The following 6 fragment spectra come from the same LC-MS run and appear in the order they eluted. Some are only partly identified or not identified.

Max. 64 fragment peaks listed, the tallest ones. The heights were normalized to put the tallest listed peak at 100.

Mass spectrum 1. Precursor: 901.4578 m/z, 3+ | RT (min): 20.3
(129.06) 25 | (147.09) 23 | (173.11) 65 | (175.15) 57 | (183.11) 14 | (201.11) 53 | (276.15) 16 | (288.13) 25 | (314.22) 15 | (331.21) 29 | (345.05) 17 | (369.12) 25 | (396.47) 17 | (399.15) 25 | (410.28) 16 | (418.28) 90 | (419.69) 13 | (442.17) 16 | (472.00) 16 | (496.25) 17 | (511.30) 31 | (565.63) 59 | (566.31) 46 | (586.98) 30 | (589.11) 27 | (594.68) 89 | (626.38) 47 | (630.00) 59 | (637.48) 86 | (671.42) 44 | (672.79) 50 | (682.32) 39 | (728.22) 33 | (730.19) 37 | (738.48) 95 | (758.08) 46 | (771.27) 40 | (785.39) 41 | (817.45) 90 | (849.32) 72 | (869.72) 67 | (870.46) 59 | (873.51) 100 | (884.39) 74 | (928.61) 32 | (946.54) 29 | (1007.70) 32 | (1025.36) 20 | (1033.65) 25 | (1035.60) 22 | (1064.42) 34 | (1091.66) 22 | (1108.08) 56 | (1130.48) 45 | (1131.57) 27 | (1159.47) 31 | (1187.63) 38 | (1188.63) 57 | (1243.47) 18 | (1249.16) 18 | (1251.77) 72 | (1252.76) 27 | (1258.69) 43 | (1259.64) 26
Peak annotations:
* 147.09 = y1
* 946.54 = y9
* 1033.65 = y10
* 1130.48 = y11
* 1187.63 = y12
* 1258.69 = y13
* 630.00 = y13++
* 1064.42 = y21++
* 201.11 = b2
* 288.13 = b3
* 637.48 = b12++
* 672.79 = b13++
* 758.08 = b15++
* 129.06 = y1-H2O
* 183.11 = b2-H2O
* 399.15 = b4-H2O
* 173.11 = a2
* 817.45 = y8 or b8
* 1131.57 = y11 iso1
* 1259.64 = y13 iso1
Leading candidate: TVSEASELQKEAAVAGPSEPGGKTETK selected as M+1 (0.90)

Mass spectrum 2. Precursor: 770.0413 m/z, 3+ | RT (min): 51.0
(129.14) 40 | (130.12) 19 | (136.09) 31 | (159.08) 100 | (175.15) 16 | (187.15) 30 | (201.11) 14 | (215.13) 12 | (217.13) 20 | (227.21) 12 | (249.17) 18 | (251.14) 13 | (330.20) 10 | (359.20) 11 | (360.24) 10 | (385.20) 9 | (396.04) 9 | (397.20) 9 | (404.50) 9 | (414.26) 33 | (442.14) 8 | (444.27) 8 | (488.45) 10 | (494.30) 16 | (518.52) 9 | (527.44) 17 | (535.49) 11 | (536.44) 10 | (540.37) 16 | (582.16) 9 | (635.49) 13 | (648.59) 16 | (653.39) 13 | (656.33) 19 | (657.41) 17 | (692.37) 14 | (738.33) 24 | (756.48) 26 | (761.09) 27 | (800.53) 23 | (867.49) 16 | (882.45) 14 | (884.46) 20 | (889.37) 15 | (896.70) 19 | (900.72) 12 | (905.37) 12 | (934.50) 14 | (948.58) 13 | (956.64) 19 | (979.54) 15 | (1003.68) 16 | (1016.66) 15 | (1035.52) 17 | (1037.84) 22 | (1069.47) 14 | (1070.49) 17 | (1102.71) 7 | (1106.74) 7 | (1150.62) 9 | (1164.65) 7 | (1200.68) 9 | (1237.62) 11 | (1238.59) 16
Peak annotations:
* 540.37 = y5
* 653.39 = y6
* 756.48 = y7
* 884.46 = y8
* 1070.49 = y9
* 1238.59 = y11
* 800.53 = b7
* 1069.47 = b10
* 535.49 = b10++
* 1237.62 = b12
* 948.58 = b18++
* 129.14 = y1-H2O
* 867.49 = y8-NH3
* 1003.68 = b19-H2O++
* 249.17 = a2
* 136.09 = imm Y
* 159.08 = imm W
Leading candidate: YLSDLHAPGDPAWQCIGAQHK selected as M+1 (0.85)

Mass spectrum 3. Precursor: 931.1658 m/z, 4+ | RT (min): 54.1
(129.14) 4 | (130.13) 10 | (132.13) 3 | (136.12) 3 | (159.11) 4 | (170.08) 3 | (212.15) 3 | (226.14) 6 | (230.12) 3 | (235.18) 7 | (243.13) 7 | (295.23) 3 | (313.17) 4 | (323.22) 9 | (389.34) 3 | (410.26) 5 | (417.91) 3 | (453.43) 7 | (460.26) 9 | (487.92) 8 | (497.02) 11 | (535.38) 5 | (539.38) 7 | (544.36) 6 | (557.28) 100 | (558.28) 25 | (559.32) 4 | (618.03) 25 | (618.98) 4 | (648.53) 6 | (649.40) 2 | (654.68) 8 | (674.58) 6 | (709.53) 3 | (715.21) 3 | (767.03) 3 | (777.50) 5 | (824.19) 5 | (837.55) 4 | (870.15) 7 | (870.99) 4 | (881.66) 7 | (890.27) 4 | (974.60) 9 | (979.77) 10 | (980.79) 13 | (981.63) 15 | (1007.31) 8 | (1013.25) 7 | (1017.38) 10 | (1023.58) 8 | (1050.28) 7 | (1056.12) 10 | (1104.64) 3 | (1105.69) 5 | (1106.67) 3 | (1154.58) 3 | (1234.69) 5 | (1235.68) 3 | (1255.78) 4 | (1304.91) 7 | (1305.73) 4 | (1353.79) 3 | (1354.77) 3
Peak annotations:
* 235.18 = y2
* 460.26 = y4
* 557.28 = y5
* 535.38 = b4
* 648.53 = b5
* 777.50 = b6
* 389.34 = b6++
* 417.91 = b7++
* 453.43 = b8++
* 497.02 = b9++
* 1105.69 = b10
* 1234.69 = b11
* 618.03 = b11++
* 674.58 = b12++
* 979.77 = b26+++
* 1056.12 = b28+++
* 130.13 = y1-H2O
* 539.38 = y5-H2O
* 974.60 = b9-H2O
* 487.92 = b9-H2O++
* 824.19 = b15-H3PO4++
* 1154.58 = b21-H3PO4++
* 1255.78 = b23-H3PO4++
* 1007.31 = b27-H2O+++
* 1023.58 = b28-H3PO4+++
* 129.14 = a1
* 558.28 = y5 iso1
* 649.40 = b5 iso1
* 1106.67 = b10 iso1
* 1235.68 = b11 iso1
Leading candidate: RQLHIEGASLELS[+79.9663]DDDTESKTSDVNDTQPPQSE (0.45) / RQLHIEGASLELSDDDTES[+79.9663]KTSDVNDTQPPQSE (0.20) / RQLHIEGASLELSDDDT[+79.9663]ESKTSDVNDTQPPQSE (0.10) / RQLHIEGASLELSDDDTESKTS[+79.9663]DVNDTQPPQSE (0.10)
The site of the modification is ambiguous.

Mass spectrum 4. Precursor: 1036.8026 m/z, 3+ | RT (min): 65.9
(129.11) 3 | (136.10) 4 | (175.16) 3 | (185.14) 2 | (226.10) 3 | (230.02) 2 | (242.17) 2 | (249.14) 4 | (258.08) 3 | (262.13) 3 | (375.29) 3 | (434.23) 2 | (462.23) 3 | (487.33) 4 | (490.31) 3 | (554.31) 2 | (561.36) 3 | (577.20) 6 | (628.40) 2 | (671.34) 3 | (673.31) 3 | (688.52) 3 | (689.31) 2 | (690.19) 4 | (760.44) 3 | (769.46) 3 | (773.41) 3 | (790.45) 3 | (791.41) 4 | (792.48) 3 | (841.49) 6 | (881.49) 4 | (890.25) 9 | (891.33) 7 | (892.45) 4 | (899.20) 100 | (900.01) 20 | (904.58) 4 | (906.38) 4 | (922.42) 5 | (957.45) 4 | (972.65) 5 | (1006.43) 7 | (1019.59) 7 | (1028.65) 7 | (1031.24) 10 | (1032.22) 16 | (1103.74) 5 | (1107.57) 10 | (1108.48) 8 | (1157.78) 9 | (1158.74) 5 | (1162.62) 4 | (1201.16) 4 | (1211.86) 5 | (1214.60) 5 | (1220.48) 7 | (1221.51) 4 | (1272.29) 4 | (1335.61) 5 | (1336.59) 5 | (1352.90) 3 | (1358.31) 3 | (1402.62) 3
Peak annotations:
* 262.13 = y2
* 487.33 = y4
* 673.31 = y5
* 1006.43 = y7
* 1103.74 = y8
* 258.08 = b2
* 129.11 = y1-H2O
* 230.02 = a2
* 136.10 = imm Y
Leading candidate: QEFYNISSSDSEDESGKTPWFWPKDK selected as M+1 (0.35)

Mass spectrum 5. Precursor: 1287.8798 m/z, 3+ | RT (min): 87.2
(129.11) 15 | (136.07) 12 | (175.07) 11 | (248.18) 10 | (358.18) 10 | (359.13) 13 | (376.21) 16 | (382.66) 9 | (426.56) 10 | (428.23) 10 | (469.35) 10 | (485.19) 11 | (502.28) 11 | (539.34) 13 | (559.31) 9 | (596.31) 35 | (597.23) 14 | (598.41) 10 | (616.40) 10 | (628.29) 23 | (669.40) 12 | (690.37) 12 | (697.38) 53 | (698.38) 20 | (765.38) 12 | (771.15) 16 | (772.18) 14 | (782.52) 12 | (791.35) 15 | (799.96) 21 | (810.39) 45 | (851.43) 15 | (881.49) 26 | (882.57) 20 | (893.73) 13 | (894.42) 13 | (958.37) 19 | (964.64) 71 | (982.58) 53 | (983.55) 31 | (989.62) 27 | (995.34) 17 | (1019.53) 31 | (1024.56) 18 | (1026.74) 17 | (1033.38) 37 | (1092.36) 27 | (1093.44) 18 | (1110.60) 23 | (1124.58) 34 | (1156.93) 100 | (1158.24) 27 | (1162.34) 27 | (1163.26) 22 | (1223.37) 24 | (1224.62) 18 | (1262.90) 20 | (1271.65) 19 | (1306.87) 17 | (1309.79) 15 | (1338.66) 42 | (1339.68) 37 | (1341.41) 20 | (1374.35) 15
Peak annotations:
* 248.18 = y2
* 376.21 = y3
* 539.34 = y4
* 596.31 = y5
* 697.38 = y6
* 810.39 = y7
* 881.49 = y8
* 982.58 = y9
* 1110.60 = y10
* 1338.66 = y12
* 428.23 = b4
* 559.31 = b5
* 616.40 = b11++
* 1019.53 = b17++
* 1262.90 = b21++
* 129.11 = y1-H2O
* 358.18 = y3-H2O
* 136.07 = imm Y
* 597.23 = y5 iso1
* 698.38 = y6 iso1
* 983.55 = y9 iso1
* 1339.68 = y12 iso1
Leading candidate: KGELMENDQDAMEYS[+79.9663]SEEEEVDLQTALTGYQTK (0.40) / KGELMENDQDAMEYSS[+79.9663]EEEEVDLQTALTGYQTK (0.35) / KGELMENDQDAMEY[+79.9663]SSEEEEVDLQTALTGYQTK (0.10)
The site of the modification is ambiguous.

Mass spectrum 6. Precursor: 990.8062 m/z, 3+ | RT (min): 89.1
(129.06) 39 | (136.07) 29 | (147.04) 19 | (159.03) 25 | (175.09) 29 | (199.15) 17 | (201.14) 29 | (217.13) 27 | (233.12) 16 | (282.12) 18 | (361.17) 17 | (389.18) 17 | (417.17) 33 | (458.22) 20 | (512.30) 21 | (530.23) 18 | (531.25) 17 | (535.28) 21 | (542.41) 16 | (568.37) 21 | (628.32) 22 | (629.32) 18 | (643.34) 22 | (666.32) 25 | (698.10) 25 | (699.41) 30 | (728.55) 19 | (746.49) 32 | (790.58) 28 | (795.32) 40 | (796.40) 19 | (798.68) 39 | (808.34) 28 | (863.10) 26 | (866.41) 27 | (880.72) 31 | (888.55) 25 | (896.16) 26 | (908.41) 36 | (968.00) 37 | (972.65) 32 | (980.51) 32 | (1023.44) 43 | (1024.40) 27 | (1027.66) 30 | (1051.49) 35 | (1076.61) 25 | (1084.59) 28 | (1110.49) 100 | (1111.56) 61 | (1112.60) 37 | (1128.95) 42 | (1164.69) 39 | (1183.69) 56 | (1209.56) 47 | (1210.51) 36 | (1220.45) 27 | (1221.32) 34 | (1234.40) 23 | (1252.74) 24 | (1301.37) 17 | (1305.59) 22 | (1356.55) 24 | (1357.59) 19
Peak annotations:
* 175.09 = y1
* 361.17 = y3
* 535.28 = y5
* 666.32 = y6
* 795.32 = y7
* 908.41 = y8
* 1023.44 = y9
* 1110.49 = y10
* 1209.56 = y11
* 1356.55 = y12
* 1164.69 = y21++
* 1221.32 = y22++
* 217.13 = b2
* 417.17 = b4
* 530.23 = b5
* 643.34 = b6
* 1084.59 = b10
* 1183.69 = b11
* 1305.59 = b24++
* 199.15 = b2-H2O
* 389.18 = a4
* 512.30 = y9++ or b5-H2O
* 796.40 = y7 iso1
* 1024.40 = y9 iso1
* 1111.56 = y10 iso1
* 1210.51 = y11 iso1
* 1357.59 = y12 iso1
Leading candidate: SEEALIGRLDVNTQ[+0.9840]SFVSDIEMSSGER (0.60) / SEEALIGRLDVN[+0.9840]TQSFVSDIEMSSGER (0.30)
The site of the modification is ambiguous.

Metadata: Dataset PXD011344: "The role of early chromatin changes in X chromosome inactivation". In terms of species, the sample is from Mus musculus. The sample: strain: TX1072 female embryonic stem cell line or derived clone; material: embryonic stem cell nuclear extract; extract: anti-FLAG immunoprecipitation, on-bead digest. For digestion, trypsin was used. Instrument: Orbitrap Fusion, HCD. The fragment scans are low resolution (about ±0.5 m/z).